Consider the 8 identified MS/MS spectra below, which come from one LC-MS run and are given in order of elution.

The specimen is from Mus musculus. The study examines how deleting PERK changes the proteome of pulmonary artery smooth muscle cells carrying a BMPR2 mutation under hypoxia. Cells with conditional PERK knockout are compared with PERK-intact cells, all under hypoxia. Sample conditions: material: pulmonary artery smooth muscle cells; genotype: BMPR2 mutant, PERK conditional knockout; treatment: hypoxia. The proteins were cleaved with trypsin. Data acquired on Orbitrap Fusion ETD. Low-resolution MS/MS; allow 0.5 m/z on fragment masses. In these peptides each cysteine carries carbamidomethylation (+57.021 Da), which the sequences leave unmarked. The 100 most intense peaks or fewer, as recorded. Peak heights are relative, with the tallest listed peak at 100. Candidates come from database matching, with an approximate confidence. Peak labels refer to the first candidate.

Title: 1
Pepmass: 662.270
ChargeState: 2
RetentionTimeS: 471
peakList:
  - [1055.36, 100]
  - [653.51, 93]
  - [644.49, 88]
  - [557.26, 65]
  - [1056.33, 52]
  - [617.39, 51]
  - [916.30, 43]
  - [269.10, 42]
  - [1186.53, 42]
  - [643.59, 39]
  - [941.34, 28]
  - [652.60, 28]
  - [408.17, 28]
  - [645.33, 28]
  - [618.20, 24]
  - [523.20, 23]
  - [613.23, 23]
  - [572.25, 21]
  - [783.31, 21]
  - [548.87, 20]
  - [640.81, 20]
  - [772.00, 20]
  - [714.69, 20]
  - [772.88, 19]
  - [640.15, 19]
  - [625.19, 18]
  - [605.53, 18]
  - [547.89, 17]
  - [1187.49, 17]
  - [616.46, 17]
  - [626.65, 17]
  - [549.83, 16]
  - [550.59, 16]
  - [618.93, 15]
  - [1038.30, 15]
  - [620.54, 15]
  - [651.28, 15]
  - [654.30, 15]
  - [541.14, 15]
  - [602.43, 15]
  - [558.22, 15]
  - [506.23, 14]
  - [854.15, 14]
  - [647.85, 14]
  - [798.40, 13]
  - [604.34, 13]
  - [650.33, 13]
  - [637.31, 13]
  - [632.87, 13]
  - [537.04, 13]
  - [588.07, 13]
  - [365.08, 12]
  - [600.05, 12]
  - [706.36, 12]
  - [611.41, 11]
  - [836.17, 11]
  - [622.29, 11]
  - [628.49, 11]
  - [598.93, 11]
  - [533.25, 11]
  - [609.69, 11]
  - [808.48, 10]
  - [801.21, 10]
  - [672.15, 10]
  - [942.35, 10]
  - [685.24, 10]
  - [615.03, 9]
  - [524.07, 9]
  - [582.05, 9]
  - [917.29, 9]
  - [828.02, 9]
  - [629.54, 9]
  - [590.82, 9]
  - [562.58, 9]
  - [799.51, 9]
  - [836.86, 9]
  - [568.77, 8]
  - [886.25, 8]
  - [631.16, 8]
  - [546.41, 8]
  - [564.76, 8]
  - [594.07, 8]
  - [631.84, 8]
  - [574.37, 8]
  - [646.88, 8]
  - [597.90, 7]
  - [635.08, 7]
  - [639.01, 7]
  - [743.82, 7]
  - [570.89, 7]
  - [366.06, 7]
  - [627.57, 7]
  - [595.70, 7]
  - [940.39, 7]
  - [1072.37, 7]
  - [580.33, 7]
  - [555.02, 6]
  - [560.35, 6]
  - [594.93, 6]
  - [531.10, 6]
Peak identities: 408.17 y4; 783.31 y7; 941.34 y9; 1055.36 y10; 1186.53 y11; 269.10 b2; 541.14 b5; 672.15 b6; 801.21 b7; 916.30 b8; 506.23 y5-NH3; 365.08 b3-H2O; 1072.37 b10-H2O; 523.20 y5 or b5-H2O; 653.51 precursor-H2O^2+; 917.29 b8 M+1; 942.35 y9 M+1; 1056.33 y10 M+1; 1187.49 y11 M+1
Rank 1: HMNSAMEDSSSK
Estimated probability: 99%
Modifications: none
Chemical formula: C50H82N16O22S2
Protein match: Lysosomal-associated transmembrane protein 5 (Laptm5, Q61168)
Neutral mass: 1322.525 Da

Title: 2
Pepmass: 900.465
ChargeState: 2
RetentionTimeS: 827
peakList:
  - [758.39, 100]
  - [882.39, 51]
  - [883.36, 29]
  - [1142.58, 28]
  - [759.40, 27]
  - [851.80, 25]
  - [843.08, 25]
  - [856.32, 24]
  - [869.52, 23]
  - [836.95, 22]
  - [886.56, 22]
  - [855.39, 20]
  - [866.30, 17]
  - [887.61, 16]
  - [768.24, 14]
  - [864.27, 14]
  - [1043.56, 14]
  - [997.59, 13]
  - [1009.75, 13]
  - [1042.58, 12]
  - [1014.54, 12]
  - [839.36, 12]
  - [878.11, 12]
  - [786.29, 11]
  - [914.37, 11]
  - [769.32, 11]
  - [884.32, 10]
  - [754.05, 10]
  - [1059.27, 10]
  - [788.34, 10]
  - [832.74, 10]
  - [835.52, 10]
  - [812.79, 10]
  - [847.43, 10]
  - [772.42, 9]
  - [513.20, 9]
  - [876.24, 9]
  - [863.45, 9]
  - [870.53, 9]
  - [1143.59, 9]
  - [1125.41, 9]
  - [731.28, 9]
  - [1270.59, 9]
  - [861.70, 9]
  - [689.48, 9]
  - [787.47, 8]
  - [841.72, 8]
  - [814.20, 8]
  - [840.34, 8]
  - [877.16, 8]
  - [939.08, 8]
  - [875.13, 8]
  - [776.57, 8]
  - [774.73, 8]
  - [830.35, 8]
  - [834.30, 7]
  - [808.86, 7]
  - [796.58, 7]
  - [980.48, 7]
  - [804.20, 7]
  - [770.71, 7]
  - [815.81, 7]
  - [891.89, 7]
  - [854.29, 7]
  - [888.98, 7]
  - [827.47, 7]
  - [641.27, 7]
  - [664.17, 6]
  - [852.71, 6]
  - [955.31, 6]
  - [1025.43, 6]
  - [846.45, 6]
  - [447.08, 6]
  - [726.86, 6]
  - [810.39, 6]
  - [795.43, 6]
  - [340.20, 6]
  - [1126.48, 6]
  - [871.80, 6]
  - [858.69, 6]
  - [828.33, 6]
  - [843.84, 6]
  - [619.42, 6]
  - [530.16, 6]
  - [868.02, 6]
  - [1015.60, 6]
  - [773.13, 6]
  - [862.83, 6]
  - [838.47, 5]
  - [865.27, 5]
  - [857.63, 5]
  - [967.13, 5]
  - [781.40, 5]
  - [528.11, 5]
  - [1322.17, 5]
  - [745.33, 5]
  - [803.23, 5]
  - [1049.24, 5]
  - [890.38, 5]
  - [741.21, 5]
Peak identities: 447.08 y4; 758.39 y7; 886.56 y8; 1014.54 y9; 1142.58 y10; 1270.59 y11; 814.20 y14^2+; 530.16 b4; 786.29 b6; 914.37 b7; 1042.58 b8; 513.20 b4-NH3; 641.27 b5-NH3; 768.24 b6-H2O; 1025.43 b8-NH3; 759.40 y7 M+1; 1015.60 y9 M+1; 1143.59 y10 M+1
Rank 1: (+42.01)-MNNQKQQKPTLSGQR
Estimated probability: 99%
Modifications: acetylation on the N-terminus
Chemical formula: C73H126N26O25S
Protein match: eIF5-mimic protein 2 (Bzw1, Q9CQC6)
Neutral mass: 1798.915 Da

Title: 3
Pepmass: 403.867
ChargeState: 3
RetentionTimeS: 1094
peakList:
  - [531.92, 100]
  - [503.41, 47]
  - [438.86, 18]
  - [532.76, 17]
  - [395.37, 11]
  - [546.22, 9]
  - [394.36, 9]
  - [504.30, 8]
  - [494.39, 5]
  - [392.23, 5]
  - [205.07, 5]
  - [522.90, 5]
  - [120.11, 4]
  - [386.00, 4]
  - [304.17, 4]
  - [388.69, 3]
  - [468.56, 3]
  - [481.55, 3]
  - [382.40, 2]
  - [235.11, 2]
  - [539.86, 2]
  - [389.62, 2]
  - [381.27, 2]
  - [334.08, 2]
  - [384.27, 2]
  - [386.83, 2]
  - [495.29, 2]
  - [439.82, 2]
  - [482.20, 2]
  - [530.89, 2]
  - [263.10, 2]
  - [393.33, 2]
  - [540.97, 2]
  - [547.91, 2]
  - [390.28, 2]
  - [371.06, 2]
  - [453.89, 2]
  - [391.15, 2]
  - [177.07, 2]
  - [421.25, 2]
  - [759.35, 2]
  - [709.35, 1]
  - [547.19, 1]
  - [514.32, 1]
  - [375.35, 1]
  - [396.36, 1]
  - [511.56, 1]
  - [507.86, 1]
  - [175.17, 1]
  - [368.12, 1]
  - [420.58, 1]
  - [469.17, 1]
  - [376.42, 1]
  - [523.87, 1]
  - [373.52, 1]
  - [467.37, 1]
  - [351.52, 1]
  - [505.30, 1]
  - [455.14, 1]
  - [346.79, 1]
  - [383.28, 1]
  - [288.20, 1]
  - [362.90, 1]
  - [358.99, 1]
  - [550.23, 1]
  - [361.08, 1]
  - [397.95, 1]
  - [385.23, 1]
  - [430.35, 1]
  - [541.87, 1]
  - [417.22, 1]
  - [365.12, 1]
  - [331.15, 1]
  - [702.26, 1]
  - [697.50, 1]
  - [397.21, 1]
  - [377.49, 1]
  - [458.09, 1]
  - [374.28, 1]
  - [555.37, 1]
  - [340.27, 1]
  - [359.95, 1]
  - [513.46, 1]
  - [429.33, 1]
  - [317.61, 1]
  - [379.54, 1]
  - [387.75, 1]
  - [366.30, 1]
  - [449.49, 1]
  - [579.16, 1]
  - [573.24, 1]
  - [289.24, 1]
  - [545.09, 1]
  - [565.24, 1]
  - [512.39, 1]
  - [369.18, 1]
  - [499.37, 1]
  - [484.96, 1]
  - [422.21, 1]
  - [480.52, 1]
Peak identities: 304.17 y2; 395.37 y6^2+; 438.86 y7^2+; 503.41 y8^2+; 531.92 y9^2+; 205.07 b2; 334.08 b3; 494.39 y8-H2O^2+; 522.90 y9-H2O^2+
Rank 1: FGESSLREER
Estimated probability: 99%
Modifications: none
Chemical formula: C50H80N16O19
Protein match: E3 ubiquitin-protein ligase RNF149 (Rnf149, Q3U2C5)
Neutral mass: 1208.579 Da

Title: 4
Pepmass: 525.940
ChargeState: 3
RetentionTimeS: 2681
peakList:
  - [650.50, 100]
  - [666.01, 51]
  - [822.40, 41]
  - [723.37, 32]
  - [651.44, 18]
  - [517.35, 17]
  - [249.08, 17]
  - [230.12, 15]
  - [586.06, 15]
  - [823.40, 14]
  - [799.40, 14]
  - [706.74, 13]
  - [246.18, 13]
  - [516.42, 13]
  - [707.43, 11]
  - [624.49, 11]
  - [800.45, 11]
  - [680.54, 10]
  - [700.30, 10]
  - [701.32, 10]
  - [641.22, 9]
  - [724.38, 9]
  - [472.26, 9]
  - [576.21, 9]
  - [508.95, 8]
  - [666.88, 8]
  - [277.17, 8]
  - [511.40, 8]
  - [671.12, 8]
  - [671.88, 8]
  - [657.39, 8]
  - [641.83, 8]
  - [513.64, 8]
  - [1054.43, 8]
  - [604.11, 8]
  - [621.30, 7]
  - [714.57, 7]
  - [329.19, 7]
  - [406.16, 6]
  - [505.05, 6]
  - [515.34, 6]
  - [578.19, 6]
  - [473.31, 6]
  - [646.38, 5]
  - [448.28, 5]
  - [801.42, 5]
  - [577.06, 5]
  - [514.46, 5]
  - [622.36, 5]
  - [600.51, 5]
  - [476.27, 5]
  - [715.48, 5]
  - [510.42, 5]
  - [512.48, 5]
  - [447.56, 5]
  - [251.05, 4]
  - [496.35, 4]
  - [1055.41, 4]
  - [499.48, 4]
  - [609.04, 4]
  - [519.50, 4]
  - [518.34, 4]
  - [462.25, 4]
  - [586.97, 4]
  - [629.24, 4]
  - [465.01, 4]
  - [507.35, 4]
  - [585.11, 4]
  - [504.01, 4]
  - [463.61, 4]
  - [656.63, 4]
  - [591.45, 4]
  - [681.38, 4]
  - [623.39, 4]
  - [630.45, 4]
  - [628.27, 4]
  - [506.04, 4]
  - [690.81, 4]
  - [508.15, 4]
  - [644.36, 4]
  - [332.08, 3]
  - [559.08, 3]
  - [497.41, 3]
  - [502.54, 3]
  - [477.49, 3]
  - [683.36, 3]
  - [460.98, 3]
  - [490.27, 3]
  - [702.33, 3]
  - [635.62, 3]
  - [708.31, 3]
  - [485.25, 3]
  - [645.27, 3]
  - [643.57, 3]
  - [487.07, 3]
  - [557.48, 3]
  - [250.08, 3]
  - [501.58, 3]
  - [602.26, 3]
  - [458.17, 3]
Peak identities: 246.18 y2; 586.06 y10^2+; 650.50 y11^2+; 277.17 b2; 406.16 b3; 683.36 b5; 508.95 b8^2+; 666.01 b11^2+; 472.26 y4-NH3; 249.08 a2
Rank 1: YLENYYGLAKDVK
Estimated probability: 90%
Modifications: none
Chemical formula: C74H110N16O22
Protein match: Stromelysin-1 (Mmp3, P28862)
Neutral mass: 1574.798 Da

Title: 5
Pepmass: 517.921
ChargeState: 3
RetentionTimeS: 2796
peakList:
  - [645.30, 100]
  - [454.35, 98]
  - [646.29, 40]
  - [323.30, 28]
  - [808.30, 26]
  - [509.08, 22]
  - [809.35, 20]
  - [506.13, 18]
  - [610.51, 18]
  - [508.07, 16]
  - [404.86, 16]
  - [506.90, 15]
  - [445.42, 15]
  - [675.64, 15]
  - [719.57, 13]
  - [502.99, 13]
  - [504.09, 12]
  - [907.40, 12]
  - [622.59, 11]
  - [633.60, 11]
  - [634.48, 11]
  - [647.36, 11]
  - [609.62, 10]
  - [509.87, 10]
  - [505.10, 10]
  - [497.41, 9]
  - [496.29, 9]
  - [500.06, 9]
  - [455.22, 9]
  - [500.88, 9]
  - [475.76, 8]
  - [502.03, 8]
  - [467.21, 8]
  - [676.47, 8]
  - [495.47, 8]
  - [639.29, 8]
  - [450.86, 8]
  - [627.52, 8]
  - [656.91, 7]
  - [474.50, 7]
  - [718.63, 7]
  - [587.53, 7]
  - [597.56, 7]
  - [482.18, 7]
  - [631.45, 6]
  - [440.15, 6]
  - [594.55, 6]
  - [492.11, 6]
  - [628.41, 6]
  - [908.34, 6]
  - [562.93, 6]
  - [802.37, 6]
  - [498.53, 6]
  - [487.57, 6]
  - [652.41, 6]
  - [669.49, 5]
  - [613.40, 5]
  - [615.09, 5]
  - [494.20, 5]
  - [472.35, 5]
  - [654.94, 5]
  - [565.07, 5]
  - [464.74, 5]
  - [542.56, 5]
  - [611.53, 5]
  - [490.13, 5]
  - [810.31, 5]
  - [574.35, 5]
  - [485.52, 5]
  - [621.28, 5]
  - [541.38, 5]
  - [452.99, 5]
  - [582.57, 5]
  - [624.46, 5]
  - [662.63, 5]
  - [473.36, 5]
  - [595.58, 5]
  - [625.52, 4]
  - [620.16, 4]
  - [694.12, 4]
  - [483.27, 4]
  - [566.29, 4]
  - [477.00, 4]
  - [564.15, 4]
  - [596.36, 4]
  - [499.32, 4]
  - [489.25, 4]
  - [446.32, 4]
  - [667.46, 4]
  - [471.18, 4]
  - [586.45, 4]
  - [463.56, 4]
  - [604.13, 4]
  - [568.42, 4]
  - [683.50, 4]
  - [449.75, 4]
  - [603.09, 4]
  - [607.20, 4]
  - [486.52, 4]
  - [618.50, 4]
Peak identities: 808.30 b7; 404.86 b7^2+; 502.99 b9^2+; 323.30 b6^2+ or y5^2+; 454.35 y7^2+ or b8^2+; 645.30 y5 or b6; 907.40 y7 or b8
Rank 1: QADTTQYVPMLER
Estimated probability: 90%
Modifications: none
Chemical formula: C66H106N18O23S
Protein match: Platelet-derived growth factor receptor alpha (Pdgfra, P26618)
Neutral mass: 1550.741 Da

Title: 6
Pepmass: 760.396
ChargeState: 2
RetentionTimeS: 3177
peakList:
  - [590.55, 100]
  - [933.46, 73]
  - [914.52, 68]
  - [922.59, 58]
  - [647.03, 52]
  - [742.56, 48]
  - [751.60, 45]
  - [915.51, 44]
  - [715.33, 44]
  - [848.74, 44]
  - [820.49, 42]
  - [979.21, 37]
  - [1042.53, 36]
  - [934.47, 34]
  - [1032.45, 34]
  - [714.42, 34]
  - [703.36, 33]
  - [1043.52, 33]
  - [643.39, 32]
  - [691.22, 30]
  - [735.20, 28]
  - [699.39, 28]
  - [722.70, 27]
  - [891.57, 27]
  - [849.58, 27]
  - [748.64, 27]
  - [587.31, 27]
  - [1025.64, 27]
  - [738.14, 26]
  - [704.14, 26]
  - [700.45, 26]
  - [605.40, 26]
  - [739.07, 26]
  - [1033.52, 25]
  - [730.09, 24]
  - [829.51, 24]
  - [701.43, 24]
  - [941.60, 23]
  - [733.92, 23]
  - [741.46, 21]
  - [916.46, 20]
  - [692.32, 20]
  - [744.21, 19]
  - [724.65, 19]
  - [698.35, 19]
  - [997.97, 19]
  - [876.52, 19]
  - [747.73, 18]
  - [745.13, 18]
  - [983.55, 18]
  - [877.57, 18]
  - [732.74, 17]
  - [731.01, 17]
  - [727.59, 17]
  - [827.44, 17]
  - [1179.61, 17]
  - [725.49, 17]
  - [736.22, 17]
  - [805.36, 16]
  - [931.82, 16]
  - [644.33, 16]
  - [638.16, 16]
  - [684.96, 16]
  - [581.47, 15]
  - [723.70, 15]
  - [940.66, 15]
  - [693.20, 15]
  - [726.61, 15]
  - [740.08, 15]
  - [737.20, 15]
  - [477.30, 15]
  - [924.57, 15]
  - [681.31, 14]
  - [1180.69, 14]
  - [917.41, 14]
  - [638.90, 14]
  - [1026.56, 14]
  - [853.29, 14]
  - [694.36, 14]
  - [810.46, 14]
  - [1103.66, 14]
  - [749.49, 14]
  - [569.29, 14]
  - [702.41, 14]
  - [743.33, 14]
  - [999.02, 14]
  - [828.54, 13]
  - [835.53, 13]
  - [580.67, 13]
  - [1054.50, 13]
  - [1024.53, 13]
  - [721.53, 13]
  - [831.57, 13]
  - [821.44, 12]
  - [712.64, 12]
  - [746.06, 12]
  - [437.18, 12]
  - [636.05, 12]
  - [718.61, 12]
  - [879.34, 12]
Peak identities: 691.22 y6; 820.49 y7; 933.46 y8; 1032.45 y9; 587.31 b5; 829.51 b7; 569.29 b5-H2O; 751.60 precursor-H2O^2+; 821.44 y7 M+1; 934.47 y8 M+1; 1033.52 y9 M+1
Rank 1: LMDKVLESLSCPK
Estimated probability: 90%
Modifications: only the fixed ones
Chemical formula: C65H114N16O21S2
Protein match: GDH/6PGL endoplasmic bifunctional protein (H6pd, Q8CFX1)
Neutral mass: 1518.777 Da

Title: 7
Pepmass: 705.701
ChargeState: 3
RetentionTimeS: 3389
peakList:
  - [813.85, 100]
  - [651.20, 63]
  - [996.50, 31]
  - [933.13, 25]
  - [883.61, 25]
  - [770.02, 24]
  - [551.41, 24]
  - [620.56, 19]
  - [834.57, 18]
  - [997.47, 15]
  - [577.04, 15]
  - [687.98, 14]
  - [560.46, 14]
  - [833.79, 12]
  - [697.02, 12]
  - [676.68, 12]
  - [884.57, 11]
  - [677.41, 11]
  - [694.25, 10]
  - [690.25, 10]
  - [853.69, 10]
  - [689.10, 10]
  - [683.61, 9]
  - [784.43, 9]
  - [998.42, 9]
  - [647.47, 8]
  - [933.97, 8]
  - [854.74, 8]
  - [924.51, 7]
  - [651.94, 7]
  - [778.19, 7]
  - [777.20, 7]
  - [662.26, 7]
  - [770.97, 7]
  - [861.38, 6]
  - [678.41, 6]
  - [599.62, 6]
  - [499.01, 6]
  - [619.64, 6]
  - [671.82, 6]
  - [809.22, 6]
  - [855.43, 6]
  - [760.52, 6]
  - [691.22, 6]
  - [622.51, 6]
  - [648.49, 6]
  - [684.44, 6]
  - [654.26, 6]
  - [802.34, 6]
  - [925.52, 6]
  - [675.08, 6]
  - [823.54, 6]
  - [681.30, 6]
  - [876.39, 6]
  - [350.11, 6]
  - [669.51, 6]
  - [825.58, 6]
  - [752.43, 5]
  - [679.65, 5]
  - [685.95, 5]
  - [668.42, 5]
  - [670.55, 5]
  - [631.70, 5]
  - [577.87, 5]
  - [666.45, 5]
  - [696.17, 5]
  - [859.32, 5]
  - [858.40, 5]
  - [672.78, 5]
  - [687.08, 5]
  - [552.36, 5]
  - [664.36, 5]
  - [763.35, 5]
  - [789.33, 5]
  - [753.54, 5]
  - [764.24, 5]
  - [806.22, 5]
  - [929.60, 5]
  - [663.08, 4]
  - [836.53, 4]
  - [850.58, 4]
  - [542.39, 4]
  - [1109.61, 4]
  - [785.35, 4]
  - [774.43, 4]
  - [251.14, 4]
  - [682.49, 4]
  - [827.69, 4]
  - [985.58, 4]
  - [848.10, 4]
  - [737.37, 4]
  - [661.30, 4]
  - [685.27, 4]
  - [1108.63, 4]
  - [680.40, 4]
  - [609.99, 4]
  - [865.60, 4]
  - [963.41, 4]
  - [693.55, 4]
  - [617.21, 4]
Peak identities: 784.43 y7; 996.50 y9; 577.04 y10^2+; 620.56 y11^2+; 770.02 y13^2+; 833.79 y14^2+; 883.61 y15^2+; 933.13 y16^2+; 251.14 b2; 350.11 b3; 876.39 b7; 963.41 b8; 560.46 b9^2+; 551.41 b9-H2O^2+; 676.68 y12^2+ or y17^3+; 785.35 y7 M+1; 997.47 y9 M+1
Rank 1: SYVVQWLSRPDPDSPIQK
Estimated probability: 99%
Modifications: none
Chemical formula: C96H147N25O29
Protein match: A disintegrin and metalloproteinase with thrombospondin motifs 2 (Adamts2, Q8C9W3)
Neutral mass: 2114.081 Da

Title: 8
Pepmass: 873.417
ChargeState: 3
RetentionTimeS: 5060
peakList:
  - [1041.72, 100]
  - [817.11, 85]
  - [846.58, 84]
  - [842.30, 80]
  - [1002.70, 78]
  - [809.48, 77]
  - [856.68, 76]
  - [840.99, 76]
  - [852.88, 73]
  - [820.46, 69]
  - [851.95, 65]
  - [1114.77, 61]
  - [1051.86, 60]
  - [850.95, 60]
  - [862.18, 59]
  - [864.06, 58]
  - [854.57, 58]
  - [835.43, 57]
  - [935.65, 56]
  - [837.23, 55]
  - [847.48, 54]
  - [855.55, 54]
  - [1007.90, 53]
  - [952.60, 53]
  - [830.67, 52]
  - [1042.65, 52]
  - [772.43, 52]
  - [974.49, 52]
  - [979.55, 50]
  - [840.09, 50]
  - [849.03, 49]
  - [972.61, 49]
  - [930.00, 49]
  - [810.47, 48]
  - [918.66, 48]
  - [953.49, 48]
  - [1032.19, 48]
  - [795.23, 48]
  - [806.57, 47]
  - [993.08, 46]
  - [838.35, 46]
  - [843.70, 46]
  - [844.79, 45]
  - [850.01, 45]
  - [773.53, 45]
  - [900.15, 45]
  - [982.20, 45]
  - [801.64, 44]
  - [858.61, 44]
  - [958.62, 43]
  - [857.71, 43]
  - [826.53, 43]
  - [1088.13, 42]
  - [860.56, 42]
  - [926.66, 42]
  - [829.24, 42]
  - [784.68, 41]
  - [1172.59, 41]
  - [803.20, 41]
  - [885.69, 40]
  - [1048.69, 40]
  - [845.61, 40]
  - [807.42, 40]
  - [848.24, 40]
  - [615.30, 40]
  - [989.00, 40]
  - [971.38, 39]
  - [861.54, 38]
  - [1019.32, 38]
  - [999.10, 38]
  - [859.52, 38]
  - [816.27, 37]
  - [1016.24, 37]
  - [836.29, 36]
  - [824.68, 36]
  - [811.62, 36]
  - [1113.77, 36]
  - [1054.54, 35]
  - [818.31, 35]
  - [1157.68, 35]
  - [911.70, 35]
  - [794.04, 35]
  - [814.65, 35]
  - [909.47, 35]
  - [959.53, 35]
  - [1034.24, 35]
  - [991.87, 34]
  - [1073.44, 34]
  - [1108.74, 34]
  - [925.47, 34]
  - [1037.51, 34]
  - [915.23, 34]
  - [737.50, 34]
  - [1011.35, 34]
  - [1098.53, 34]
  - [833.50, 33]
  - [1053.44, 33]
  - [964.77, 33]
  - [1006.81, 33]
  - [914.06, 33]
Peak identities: 615.30 y5; 851.95 y13^2+; 993.08 y16^2+; 1041.72 y17^2+; 1002.70 b16^2+
Rank 1: EFFLPPKGWEWEGDWVVDPER
Estimated probability: 98%
Modifications: none
Chemical formula: C126H168N28O34
Protein match: Myoferlin (Myof, Q69ZN7)
Neutral mass: 2617.229 Da